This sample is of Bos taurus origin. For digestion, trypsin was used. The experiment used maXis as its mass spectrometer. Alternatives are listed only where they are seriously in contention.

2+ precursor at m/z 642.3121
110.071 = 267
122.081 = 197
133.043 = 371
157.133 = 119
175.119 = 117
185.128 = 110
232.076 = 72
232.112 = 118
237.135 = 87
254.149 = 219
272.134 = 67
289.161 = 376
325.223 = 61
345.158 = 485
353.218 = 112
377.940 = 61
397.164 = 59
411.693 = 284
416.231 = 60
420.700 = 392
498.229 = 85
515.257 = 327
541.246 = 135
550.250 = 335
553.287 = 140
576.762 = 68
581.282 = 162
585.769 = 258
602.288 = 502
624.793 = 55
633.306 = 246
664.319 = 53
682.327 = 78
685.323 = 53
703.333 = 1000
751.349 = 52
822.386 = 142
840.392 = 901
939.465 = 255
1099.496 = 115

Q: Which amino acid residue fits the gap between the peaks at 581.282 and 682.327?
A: Delta = 101.045; match: threonine (T) (residue mass 101.048).

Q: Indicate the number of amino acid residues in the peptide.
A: Residues: 11.

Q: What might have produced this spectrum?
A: LAC(cam)VHTSPENR [99%]

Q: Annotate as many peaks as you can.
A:
* 175.119 = y1
* 289.161 = y2
* 515.257 = y4
* 602.288 = y5
* 703.333 = y6
* 840.392 = y7
* 420.700 = y7^2
* 939.465 = y8
* 1099.496 = y9
* 550.250 = y9^2
* 585.769 = y10^2
* 185.128 = b2
* 345.158 = b3
* 581.282 = b5
* 682.327 = b6
* 498.229 = b9^2
* 272.134 = y2-NH3
* 685.323 = y6-H2O
* 822.386 = y7-H2O
* 411.693 = y7-H2O^2
* 541.246 = y9-H2O^2
* 576.762 = y10-H2O^2
* 664.319 = b6-H2O
* 751.349 = b7-H2O
* 157.133 = a2
* 553.287 = a5
* 633.306 = precursor-H2O^2
* 232.076 = int(AC(cam))
* 237.135 = int(VH)
* 397.164 = int(C(cam)VH)
* 110.071 = Imm-H
* 133.043 = Imm-C(cam)

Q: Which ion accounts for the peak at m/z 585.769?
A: At m/z 585.769 the ion is y10^2, which denotes the last 10 residues (ACVHTSPENR), charge 2+.

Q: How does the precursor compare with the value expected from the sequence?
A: The mass error is +0.6 ppm, as the calculated m/z is 642.3117.

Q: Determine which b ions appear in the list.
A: b2, b3, b5, b6 and b9.